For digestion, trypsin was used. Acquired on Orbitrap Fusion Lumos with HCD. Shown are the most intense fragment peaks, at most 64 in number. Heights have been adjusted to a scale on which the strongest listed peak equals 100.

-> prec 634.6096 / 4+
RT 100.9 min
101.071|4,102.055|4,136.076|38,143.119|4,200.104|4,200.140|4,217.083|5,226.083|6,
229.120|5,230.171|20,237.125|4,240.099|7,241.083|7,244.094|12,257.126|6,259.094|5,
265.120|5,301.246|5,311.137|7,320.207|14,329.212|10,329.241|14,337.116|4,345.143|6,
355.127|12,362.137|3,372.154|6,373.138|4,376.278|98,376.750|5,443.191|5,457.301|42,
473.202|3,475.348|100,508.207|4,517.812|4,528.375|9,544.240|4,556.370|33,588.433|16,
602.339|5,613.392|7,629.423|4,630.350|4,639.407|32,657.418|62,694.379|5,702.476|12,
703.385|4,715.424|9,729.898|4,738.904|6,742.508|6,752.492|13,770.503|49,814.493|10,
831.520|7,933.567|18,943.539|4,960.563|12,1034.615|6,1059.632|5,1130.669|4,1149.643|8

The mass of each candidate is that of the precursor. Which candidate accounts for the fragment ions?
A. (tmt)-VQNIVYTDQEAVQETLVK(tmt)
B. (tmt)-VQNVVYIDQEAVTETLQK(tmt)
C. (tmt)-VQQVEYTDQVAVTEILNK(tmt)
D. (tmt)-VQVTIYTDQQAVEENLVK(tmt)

D, namely (tmt)-VQVTIYTDQQAVEENLVK(tmt). Matched b and y ions by option: 5 for A, 3 for B, 3 for C and 16 for D.

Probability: 99%
Annotation: 101.071 = immonium Q; 102.055 = immonium E; 136.076 = immonium Y; 200.104 = internal QA; 217.083 = internal TD; 229.120 = internal VE; 230.171 = cleaved tag; 237.125 = internal YT-CO; 241.083 = internal EE-H2O; 244.094 = internal DQ; 257.126 = internal QQ; 259.094 = internal EE; 265.120 = internal YT; 301.246 = a1; 329.241 = b1; 345.143 = internal TDQ; 355.127 = internal EEN-H2O; 372.154 = internal DQQ; 373.138 = internal EEN; 376.278 = y1; 443.191 = internal DQQA; 457.301 = b2; 473.202 = internal TDQQ; 475.348 = y2; 508.207 = internal YTDQ; 528.375 = a3; 556.370 = b3; 588.433 = y3; 629.423 = a4; 630.350 = precursor-NH3^4+; 639.407 = b4-H2O; 657.418 = b4; 702.476 = y4; 742.508 = a5; 752.492 = b5-H2O; 770.503 = b5; 814.493 = y5-NH3; 831.520 = y5; 933.567 = b6; 943.539 = y6-NH3; 960.563 = y6; 1034.615 = b7; 1059.632 = y7; 1130.669 = y8; 1149.643 = b8